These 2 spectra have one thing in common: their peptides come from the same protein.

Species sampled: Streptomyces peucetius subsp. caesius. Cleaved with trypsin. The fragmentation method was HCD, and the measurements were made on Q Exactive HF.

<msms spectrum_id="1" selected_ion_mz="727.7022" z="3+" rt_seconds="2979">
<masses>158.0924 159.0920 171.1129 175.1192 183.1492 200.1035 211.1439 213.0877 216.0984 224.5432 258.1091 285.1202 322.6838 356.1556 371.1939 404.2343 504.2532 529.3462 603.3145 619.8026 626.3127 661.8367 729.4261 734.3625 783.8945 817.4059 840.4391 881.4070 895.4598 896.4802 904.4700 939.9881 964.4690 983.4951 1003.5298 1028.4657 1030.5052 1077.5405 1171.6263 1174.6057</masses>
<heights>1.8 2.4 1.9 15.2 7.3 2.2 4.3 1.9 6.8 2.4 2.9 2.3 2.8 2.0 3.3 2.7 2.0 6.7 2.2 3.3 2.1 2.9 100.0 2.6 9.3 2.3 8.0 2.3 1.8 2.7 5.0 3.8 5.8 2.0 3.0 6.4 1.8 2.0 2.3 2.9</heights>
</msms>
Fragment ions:
175.12,y1
783.89,y12 2+
840.44,y13 2+
216.10,b3
904.47,y14 2+
939.99,y15 2+
661.84,y10 2+
404.23,y6 2+
159.09,imm W
285.12,b4-H2O
626.31,y9 2+
356.16,b5-H2O
983.50,y16 2+
158.09,y1-NH3
895.46,y14-H2O 2+
Peptide call: AGSSAQILMAWEEPERLHR
Probability correct: 0.99

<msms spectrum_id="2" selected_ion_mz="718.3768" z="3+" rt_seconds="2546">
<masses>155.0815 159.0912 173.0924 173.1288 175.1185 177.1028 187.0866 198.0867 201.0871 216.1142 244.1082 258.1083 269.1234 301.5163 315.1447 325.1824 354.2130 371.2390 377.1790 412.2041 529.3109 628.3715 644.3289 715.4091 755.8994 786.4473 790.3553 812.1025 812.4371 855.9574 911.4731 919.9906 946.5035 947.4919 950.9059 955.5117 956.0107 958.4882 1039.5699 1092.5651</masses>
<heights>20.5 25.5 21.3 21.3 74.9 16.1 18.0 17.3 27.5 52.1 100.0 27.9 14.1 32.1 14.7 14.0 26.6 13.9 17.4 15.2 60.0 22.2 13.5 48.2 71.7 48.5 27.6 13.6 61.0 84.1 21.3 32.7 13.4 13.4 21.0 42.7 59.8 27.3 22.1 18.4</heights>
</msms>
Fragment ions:
244.11,b2
855.96,y17 2+
175.12,y1
755.90,y15 2+
812.44,y16 2+
529.31,y5
956.01,y19 2+ M+1
216.11,a2
786.45,y8
715.41,y7
955.51,y19 2+
919.99,y18 2+
354.21,y3-NH3
159.09,imm W
628.37,y6
1039.57,y11
911.47,y18-NH3 2+
155.08,internal-PG
315.14,b3
371.24,y3
946.50,y19-H2O 2+
Peptide call: GWAQSIGEREPGVASVSAPVR
Probability correct: 0.99

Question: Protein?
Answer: IclR family transcriptional regulator NdgR (ndgR, A0ABY6IFK5).

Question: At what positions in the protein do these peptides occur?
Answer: AGSSAQILMAWEEPERLHR (135-153), GWAQSIGEREPGVASVSAPVR (172-192).

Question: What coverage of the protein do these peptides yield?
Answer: Covered residues: 40/238 (17%).